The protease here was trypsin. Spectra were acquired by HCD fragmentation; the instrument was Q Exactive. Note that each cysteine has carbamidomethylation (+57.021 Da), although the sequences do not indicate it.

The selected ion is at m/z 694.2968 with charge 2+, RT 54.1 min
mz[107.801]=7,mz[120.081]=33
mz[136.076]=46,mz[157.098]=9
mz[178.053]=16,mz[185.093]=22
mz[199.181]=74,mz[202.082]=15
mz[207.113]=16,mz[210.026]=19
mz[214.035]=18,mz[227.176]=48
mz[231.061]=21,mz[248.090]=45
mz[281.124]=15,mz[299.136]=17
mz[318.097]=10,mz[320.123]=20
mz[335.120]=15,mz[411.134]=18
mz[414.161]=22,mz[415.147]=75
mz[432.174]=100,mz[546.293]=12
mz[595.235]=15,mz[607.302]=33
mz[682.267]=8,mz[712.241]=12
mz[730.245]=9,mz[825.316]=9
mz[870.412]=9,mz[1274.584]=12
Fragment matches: imm(F) = 120.081, imm(Y) = 136.076, PS-28 internal = 157.098, PS internal = 185.093, a2 = 199.181, SN internal = 202.082, b2 = 227.176, y2-17 = 231.061, y2 = 248.090, PSN-18 internal = 281.124, PSN internal = 299.136, y3-17 = 318.097, FGD internal = 320.123, y3 = 335.120, SCY internal = 411.134, y4-18 = 414.161, y4-17 = 415.147, y4 = 432.174, b5 = 546.293, y5 = 595.235
ID: ILFGDSCYPSND
Estimated probability: 99%
Monoisotopic mass: 1386.5762 Da | Precursor error: +2.1 ppm | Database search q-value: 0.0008 | Source protein: Protein-arginine deiminase type-4 (PADI4, Q9UM07) | Order not shown by the fragments: F3-D5, S6-C7, N11-D12